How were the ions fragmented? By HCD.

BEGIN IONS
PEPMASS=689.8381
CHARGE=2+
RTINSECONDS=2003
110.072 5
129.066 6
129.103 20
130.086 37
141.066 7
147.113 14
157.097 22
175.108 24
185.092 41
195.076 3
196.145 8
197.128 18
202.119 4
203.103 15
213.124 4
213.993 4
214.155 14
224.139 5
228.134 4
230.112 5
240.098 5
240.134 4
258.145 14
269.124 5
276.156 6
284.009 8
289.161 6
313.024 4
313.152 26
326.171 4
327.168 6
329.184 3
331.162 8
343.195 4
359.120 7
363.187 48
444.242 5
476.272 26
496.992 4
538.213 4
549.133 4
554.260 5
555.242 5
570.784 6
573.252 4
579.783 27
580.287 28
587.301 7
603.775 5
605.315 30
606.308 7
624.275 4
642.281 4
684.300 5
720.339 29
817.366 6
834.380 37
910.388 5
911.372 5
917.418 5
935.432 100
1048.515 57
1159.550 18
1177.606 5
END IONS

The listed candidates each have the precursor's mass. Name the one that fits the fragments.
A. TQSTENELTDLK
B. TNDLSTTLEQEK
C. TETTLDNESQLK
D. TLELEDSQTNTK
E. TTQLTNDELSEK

Candidate E.

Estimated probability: 99%
Fragment ions: 129.10 y1-H2O, 130.09 y1-NH3, 147.11 y1, 175.11 a2, 185.09 b2-H2O, 202.12 internal TQ-CO, 203.10 b2, 230.11 internal TQ, 258.15 y2-H2O, 276.16 y2, 313.15 b3-H2O, 329.18 internal LTN, 331.16 b3, 359.12 internal NDE, 363.19 y3, 444.24 b4, 476.27 y4, 579.78 y10-H2O(2+), 580.29 y10-H2O(2+) isotope, 587.30 y5-H2O, 605.32 y5, 720.34 y6, 834.38 y7, 917.42 y8-H2O, 935.43 y8, 1048.52 y9, 1159.55 y10-NH3